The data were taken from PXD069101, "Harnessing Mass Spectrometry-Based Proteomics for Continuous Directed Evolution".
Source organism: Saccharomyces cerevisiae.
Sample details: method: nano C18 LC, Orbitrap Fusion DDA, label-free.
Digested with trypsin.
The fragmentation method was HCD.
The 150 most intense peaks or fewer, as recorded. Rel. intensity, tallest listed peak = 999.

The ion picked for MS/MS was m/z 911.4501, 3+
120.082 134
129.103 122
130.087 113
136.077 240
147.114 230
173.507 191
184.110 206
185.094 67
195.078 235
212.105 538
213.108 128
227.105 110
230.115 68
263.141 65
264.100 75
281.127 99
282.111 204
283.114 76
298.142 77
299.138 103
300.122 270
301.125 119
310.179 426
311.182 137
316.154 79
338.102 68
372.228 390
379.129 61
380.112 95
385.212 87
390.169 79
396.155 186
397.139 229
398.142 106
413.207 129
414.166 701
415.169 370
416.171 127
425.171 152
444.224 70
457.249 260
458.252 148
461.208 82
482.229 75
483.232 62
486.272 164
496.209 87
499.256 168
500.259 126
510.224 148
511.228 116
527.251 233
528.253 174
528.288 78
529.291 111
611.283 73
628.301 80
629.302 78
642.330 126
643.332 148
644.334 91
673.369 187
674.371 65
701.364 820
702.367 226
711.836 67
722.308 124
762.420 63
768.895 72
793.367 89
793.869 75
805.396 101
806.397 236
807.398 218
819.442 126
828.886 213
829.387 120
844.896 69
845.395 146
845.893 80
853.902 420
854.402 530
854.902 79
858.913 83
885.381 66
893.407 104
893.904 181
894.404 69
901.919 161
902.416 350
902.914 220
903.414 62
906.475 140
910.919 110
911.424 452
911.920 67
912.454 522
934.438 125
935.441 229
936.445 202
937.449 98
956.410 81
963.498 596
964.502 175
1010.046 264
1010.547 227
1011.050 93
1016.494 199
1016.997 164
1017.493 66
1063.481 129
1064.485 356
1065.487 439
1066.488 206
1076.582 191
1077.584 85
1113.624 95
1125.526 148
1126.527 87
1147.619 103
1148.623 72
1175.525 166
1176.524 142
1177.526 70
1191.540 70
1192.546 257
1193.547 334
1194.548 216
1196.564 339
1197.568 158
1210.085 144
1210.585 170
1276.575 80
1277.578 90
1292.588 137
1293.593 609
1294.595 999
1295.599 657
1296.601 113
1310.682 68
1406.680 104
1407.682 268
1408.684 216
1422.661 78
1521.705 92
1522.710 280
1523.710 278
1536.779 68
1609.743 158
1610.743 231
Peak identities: 147.114 (y1+ +K) | 372.228 (y3+ +PQ) | 486.272 (y4+ +N) | 762.420 (y6+ +YL) | 819.442 (y7+ +G) | 906.475 (y8+ +S) | 963.498 (y9+ +G) | 1076.582 (y10+ +I) | 1147.619 (y11+ +A) | 1310.682 (y12+ +Y) | 1536.779 (y14+ +PE) | 768.895 (y14++) | 1016.494 (y19++) | 444.224 (b4+) | 701.364 (b7+ +GTV) | 1125.526 (b11+) | 1196.564 (b12+ +A) | 1422.661 (b14+ +PE) | 711.836 (b14++) | 793.367 (b15++ +Y) | 828.886 (b16++ +A) | 129.103 (y1-H2O+) | 130.087 (y1-NH3+) | 673.369 (a7+) | 298.142 (int(APE)) | 390.169 (int(PEY)) | 425.171 (int(PPDD)) | 461.208 (int(APEY)) | 496.209 (int(PPDDA)) | 136.077 (imm(Y)) | 674.371 (a7+ M+1) | 702.367 (b7+ M+1) | 793.869 (b15++ M+1) | 829.387 (b16++ M+1) | 964.502 (y9+ M+1) | 1016.997 (y19++ M+1) | 1017.493 (y19++ M+2) | 1077.584 (y10+ M+1) | 1126.527 (b11+ M+1) | 1148.623 (y11+ M+1) | 1197.568 (b12+ M+1)
First choice: RTADGTVPPDDAPEYAIGSGYLNPQK
Certainty: confident
PTMs: none | Molecular formula: C119H182N32O42 | Precursor mass error: +7.1 ppm | Source protein: L-asparaginase 2-3 (ASP3-3, P0CX78) | Measured neutral mass: 2731.328 Da | Order not shown by the fragments: R1-D4, G5-V7, P8-D11, P13-E14, Y21-L22, P24-Q25